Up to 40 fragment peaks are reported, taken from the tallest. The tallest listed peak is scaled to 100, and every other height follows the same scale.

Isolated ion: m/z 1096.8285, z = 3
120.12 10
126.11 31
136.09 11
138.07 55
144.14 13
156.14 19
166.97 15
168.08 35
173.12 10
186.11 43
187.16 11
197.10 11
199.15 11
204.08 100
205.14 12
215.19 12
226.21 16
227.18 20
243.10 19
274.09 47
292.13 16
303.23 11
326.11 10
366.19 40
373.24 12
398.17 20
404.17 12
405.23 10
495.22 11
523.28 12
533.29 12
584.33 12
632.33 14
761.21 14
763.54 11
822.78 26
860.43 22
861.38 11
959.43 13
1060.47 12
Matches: unassigned
Precursor neutral mass: 3287.464 Da

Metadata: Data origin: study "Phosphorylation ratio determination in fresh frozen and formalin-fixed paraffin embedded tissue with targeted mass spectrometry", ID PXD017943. Derived from Homo sapiens. Experimental condition: material: fresh frozen brain tissue; clinical group: normal brain. Recorded on Orbitrap Fusion Lumos. MS2 resolution: low (0.5 m/z tolerance).